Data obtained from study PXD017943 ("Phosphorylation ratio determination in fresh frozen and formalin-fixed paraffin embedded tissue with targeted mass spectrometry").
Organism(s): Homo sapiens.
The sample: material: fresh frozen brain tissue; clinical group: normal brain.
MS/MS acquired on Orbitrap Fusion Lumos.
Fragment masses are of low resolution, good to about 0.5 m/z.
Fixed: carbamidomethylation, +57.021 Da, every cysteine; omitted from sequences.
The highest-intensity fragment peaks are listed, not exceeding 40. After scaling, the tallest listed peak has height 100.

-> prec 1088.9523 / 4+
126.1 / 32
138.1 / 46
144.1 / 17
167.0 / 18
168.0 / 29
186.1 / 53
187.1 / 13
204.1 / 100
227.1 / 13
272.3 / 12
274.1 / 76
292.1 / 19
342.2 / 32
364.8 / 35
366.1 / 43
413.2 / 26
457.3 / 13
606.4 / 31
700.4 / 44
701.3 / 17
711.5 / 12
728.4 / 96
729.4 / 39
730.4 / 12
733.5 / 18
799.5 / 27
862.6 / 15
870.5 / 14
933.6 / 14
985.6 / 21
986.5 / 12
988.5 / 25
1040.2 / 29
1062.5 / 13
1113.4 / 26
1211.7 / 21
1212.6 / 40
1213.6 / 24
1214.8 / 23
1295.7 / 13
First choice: no confident match
Measured neutral mass: 4351.780 Da